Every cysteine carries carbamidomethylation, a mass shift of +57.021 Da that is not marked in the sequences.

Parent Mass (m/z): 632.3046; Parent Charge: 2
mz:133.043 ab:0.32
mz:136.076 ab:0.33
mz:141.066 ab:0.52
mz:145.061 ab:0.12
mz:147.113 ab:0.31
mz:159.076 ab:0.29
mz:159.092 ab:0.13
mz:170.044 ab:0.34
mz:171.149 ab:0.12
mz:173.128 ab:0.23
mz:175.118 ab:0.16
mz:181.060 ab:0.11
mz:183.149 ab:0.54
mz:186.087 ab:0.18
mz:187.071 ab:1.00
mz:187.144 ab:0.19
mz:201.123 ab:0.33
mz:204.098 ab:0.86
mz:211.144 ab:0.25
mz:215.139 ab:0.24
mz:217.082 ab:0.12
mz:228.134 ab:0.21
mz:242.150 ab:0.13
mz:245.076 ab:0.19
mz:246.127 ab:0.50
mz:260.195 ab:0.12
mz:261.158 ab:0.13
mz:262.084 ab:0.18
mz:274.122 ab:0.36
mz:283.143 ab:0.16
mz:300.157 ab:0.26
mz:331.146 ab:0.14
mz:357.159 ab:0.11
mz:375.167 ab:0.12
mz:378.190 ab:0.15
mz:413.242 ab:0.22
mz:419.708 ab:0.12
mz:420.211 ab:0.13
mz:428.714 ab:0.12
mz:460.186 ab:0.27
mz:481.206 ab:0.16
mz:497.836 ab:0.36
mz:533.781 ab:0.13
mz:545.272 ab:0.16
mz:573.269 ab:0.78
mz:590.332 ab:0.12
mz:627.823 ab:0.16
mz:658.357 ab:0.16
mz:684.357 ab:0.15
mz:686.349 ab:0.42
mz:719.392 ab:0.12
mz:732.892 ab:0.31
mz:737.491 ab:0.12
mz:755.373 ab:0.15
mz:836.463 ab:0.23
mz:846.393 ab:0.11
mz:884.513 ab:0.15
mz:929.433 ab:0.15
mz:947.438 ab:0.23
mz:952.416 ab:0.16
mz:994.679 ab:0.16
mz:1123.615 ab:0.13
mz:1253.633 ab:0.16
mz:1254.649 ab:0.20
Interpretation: CLGELICTLNA (prob. 99%)
Mods: only the fixed ones | Theoretical neutral mass: 1262.5999 Da | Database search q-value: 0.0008 | Precursor neutral mass: 1262.595 Da | Order not fixed by the main ion series: C1-L2, N10-A11
Fragment matches: 187.071 -> y2-NH3 | 204.098 -> y2 | 573.269 -> b5 | 246.127 -> a2 | 686.349 -> b6 | 274.122 -> b2 | 133.043 -> a1 | 460.186 -> b4 | 300.157 -> y3-NH3 | 947.438 -> b8 | 413.242 -> internal LGEL | 186.087 -> y2-H2O | 545.272 -> a5 | 658.357 -> a6 | 929.433 -> b8-H2O | 331.146 -> b3 | 375.167 -> internal ICT | 357.159 -> internal ICT-H2O | 846.393 -> b7

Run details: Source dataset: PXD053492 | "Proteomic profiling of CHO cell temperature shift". In terms of species, the sample is from Cricetulus griseus. Sample conditions: strain: CHO-K1 (monoclonal antibody producing); material: cells; medium: SFM-II; treatment: 37 °C (no shift). Protein cleavage by trypsin. Instrument: Orbitrap Eclipse, HCD.